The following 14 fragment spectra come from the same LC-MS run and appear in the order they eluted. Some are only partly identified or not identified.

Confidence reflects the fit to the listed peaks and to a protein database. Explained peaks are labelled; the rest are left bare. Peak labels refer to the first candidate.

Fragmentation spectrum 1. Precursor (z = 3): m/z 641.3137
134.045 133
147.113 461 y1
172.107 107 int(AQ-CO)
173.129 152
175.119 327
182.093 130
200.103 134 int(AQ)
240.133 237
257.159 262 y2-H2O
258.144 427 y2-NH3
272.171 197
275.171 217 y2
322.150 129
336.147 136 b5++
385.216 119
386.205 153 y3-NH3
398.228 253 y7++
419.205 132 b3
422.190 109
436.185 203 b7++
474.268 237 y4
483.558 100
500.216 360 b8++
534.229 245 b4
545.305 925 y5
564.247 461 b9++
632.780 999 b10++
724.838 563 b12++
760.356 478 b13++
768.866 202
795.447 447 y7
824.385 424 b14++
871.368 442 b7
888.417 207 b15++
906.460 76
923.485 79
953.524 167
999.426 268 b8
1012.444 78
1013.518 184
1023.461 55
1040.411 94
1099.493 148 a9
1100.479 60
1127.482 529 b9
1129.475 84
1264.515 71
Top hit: DFRDHAEQQHIAAQQK (99%)
Modifications: none; Monoisotopic mass: 1920.9191 Da; Bonds covered: 12 of 15; Precursor neutral mass: 1920.919 Da; Residues whose order the peaks leave open: D1-R3, A6-E7

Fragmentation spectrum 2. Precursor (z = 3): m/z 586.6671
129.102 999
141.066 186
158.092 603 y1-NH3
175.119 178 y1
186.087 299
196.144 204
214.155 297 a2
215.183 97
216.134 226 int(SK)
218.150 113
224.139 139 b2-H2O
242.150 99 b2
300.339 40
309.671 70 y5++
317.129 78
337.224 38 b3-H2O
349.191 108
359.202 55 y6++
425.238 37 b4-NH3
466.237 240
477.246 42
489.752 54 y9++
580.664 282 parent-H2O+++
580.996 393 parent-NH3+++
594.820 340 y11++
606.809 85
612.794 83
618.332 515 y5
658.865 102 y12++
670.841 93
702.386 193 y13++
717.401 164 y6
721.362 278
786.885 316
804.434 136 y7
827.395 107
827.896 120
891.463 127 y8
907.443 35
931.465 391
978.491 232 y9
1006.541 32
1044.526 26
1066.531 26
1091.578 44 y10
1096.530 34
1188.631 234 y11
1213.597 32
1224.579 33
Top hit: QLISKPLSSSVSNNKR (99%)
Modifications: none; Monoisotopic mass: 1756.9795 Da; Bonds covered: 11 of 15; Precursor neutral mass: 1756.979 Da; Residues whose order the peaks leave open: Q1-L2, S12-K15

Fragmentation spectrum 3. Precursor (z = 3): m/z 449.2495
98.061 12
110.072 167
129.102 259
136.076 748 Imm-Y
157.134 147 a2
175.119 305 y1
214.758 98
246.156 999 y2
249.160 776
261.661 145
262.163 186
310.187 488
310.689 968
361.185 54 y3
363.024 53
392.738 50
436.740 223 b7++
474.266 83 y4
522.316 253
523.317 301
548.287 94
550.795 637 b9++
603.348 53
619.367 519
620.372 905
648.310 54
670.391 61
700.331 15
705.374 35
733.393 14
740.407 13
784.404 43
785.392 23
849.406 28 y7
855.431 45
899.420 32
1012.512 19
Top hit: ALRRPYDLDAR (99%)
Modifications: none; Monoisotopic mass: 1344.7262 Da; Bonds covered: 5 of 10; Precursor neutral mass: 1344.727 Da; Residues whose order the peaks leave open: A1-R4, P5-D7

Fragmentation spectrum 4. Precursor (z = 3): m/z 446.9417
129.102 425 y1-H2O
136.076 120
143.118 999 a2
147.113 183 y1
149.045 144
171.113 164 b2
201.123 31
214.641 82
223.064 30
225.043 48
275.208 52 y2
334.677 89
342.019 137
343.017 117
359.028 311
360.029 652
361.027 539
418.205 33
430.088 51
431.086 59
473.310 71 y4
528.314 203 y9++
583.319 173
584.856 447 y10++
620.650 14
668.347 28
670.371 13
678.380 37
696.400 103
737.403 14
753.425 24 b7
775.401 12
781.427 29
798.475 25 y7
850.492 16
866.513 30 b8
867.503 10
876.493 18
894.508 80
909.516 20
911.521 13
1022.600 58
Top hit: GIITRPDLPTKK (99%)
Modifications: none; Monoisotopic mass: 1337.8031 Da; Bonds covered: 7 of 11; Precursor neutral mass: 1337.803 Da; Residues whose order the peaks leave open: G1-I2, T4-R5, P6-D7, P9-T10

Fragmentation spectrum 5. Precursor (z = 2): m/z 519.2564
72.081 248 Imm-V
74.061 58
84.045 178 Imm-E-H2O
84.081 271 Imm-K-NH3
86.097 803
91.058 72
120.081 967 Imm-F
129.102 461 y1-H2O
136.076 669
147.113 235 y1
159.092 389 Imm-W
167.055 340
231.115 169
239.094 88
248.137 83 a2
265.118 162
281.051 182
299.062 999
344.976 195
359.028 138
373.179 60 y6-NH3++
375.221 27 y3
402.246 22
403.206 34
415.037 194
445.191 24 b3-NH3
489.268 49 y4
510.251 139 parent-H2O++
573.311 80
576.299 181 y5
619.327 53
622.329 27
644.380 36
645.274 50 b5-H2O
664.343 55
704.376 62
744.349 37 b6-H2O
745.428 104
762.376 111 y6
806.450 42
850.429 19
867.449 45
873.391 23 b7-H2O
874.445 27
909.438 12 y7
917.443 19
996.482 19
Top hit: QFWSNVEK (99%)
Modifications: none; Monoisotopic mass: 1036.4978 Da; Bonds covered: 6 of 7; Precursor neutral mass: 1036.498 Da; Residues whose order the peaks leave open: V6-E7

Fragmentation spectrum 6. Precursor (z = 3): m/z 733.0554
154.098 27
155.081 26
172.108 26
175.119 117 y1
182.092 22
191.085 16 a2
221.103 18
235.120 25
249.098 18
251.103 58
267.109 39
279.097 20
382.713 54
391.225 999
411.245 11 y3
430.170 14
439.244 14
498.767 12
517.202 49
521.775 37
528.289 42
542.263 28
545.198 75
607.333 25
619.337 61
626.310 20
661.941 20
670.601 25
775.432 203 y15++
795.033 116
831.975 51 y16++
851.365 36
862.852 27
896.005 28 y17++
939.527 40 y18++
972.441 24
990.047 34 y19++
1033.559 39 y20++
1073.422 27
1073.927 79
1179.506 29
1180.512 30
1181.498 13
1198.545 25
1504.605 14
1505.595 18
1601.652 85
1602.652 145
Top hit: MSTSQIPGRVASSGLQSVVHR (90%)
Modifications: none; Monoisotopic mass: 2196.1433 Da; Bonds covered: 8 of 20; Precursor neutral mass: 2196.144 Da; Residues whose order the peaks leave open: P7-V18, V19-H20

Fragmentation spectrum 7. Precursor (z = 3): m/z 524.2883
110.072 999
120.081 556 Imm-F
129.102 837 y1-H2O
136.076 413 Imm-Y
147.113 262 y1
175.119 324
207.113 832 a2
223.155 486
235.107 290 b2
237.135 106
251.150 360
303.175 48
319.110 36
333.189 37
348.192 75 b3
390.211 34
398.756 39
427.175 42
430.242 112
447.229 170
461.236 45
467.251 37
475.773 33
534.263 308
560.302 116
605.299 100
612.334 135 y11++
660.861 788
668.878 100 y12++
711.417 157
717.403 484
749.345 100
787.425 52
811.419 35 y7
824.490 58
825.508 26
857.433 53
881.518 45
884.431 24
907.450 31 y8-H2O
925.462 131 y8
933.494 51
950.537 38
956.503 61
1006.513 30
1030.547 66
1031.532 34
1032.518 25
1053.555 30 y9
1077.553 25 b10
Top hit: SFIGLKNTESYAIK (99%)
Modifications: none; Monoisotopic mass: 1569.8403 Da; Bonds covered: 7 of 13; Precursor neutral mass: 1569.843 Da; Residues whose order the peaks leave open: S1-F2, G4-L5, T8-S10, Y11-I13

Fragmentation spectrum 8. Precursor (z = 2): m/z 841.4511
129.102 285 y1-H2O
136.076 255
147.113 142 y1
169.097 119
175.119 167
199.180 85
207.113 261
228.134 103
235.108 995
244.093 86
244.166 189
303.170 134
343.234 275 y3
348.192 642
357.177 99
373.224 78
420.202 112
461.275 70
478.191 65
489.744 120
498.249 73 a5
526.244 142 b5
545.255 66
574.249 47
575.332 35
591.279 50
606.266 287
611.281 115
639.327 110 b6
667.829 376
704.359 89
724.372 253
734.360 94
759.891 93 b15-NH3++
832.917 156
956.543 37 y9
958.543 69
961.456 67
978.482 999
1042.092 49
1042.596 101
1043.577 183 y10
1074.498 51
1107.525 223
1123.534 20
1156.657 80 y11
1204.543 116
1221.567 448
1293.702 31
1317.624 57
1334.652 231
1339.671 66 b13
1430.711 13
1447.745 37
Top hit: MSGLHISGQSVLEPVK (90%)
Modifications: none; Monoisotopic mass: 1680.8869 Da; Bonds covered: 5 of 15; Precursor neutral mass: 1680.888 Da; Residues whose order the peaks leave open: M1-H5, G8-E13, P14-V15
Probable second peptide in the scan: YAILNEPFKGEMNR/2 at m/z 841.42, with 175.119 is y1; 235.108 is b2; 348.192 is b3; 420.202 is y3; 461.275 is b4; 606.266 is y5; 704.359 is b6; 734.360 is y6; 978.482 is y8; 1107.525 is y9; 1221.567 is y10; 1334.652 is y11; 1447.745 is y12

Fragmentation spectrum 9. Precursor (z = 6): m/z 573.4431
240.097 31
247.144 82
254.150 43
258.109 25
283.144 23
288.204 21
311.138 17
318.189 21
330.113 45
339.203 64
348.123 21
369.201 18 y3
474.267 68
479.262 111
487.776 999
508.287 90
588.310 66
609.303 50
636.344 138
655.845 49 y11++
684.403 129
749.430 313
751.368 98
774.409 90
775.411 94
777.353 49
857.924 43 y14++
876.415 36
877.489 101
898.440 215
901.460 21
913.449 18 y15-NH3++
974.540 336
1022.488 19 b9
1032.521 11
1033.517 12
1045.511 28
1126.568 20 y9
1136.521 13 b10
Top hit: ALQDQEHTVNQEAEQFEQAIEKDKQEHGR (60%)
Precursor neutral mass: 3434.615 Da

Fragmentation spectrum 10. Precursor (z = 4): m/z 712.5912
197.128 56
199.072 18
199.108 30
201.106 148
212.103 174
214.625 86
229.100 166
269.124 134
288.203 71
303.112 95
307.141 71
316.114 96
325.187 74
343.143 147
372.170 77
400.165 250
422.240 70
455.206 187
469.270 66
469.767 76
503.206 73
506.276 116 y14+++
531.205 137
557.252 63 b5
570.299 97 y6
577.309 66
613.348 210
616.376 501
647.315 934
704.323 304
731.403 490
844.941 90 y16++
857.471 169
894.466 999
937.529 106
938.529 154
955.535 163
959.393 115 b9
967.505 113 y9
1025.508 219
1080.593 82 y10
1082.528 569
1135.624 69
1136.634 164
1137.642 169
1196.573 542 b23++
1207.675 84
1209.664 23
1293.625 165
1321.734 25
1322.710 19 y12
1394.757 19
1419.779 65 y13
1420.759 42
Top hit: IGEEQSAEDAEDGPPELLFIHGGHTAK (90%)
Modifications: none; Monoisotopic mass: 2846.3359 Da; Bonds covered: 10 of 26; Precursor neutral mass: 2846.336 Da; Residues whose order the peaks leave open: I1-Q5, S6-D9, A10-E11, D12-G13, E16-L17, F19-H21, H24-K27
Probable second peptide in the scan: MPNGMYDGSALIR/2 at m/z 712.84, with 229.100 is b2; 288.203 is y2; 343.143 is b3; 400.165 is b4; 531.205 is b5; 616.376 is y6; 731.403 is y7; 894.466 is y8; 1025.508 is y9; 1082.528 is y10; 1293.625 is y12

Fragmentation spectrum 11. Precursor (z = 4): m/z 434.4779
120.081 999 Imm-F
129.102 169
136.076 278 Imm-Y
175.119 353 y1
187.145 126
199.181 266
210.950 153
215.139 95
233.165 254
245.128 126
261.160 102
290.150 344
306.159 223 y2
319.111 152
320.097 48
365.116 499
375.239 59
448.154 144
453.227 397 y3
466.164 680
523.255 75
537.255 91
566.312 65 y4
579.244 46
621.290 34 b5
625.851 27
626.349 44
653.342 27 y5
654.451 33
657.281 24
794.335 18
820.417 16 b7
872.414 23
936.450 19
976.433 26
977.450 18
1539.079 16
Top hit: SEKEFKAYVSLFMR (99%)
Modifications: none; Monoisotopic mass: 1733.8811 Da; Bonds covered: 7 of 13; Precursor neutral mass: 1733.882 Da; Residues whose order the peaks leave open: S1-F5, K6-A7, Y8-V9

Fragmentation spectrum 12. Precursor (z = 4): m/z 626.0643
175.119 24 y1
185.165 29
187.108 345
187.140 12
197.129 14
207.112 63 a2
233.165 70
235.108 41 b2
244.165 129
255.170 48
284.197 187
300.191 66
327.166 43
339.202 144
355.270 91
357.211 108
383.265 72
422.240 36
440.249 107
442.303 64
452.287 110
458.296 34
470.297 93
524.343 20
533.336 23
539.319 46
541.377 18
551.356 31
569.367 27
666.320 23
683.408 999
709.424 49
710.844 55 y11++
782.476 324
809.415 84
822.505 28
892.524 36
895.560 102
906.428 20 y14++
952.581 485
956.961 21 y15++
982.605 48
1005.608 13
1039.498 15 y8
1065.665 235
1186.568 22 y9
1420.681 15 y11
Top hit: AYIQITYVEPHFDTYELKDR (90%)
Modifications: none; Monoisotopic mass: 2500.2274 Da; Bonds covered: 7 of 19; Precursor neutral mass: 2500.228 Da; Residues whose order the peaks leave open: A1-Y2, I3-I5, Y7-E9, P10-H11, D13-D19
Probable second peptide in the scan: SVLGLVPQTLPK/2 at m/z 626.39, with 187.108 is b2; 244.165 is y2; 300.191 is b3; 357.211 is b4; 458.296 is y4; 470.297 is b5; 569.367 is b6; 683.408 is y6; 782.476 is y7; 895.560 is y8; 952.581 is y9; 1065.665 is y10

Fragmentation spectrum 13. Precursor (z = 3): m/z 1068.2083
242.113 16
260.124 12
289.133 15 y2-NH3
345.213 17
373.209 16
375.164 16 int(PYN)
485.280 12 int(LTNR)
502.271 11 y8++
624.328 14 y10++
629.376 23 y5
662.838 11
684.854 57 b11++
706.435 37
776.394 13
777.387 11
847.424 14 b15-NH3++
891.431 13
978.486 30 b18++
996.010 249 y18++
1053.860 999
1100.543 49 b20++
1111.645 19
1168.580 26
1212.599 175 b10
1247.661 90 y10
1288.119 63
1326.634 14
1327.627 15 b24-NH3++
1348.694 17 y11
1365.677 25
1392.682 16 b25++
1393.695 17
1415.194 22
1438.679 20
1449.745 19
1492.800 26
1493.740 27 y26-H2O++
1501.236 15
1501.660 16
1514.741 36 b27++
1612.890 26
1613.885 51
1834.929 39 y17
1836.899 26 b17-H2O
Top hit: TPLTNRVWEDRPSSAGSTPFPYNPLIMR (90%)
Modifications: none; Monoisotopic mass: 3201.6030 Da; Bonds covered: 8 of 27; Precursor neutral mass: 3201.603 Da; Residues whose order the peaks leave open: T1-D10, P12-S17, P19-F20, P21-N23, P24-L25, I26-M27

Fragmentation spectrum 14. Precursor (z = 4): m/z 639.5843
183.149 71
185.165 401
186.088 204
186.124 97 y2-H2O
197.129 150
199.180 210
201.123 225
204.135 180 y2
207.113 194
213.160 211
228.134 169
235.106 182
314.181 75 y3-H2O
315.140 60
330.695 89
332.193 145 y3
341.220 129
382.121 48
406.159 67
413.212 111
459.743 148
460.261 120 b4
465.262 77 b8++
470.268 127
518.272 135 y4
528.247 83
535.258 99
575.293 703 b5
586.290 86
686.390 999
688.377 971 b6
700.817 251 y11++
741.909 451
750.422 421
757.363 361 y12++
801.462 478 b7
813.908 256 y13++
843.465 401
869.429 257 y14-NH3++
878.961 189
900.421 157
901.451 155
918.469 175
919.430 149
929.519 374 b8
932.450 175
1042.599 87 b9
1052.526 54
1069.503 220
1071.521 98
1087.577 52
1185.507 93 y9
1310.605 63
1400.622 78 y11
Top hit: FRVGDIIQIISKDDHNWWQGK (99%)
Modifications: none; Monoisotopic mass: 2554.3081 Da; Bonds covered: 11 of 20; Precursor neutral mass: 2554.308 Da; Residues whose order the peaks leave open: F1-G4, S11-K12, D13-W17, G20-K21

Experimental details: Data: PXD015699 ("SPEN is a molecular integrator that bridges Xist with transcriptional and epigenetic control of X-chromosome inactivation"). The sample analysed here came from Mus musculus. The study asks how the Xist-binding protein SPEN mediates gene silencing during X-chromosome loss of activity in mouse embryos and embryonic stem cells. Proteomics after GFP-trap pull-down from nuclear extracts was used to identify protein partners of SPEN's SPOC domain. Recorded for this sample: material: nuclear extract; extract: GFP-trap immunoprecipitate. The proteins had been digested by trypsin. Fragment spectra were generated by HCD and measured on Q Exactive HF-X.